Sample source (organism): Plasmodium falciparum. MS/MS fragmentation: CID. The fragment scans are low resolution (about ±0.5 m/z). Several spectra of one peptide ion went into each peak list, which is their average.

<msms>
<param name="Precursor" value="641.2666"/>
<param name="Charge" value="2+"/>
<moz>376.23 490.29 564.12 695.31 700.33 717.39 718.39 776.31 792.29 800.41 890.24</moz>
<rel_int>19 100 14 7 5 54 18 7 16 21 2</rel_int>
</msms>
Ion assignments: y3 376.23, y4 490.29, y6 717.39, b6 792.29, y6-NH3 700.33, y7-H2O 800.41, y6 isotope 718.39
Candidate peptides:
* Y(+79.97)GYTNINNSR (toss-up)
* YGYT(+79.97)NINNSR (long shot)
* YGY(+79.97)TNINNSR (long shot)
Too few site-determining ions to place the modification firmly.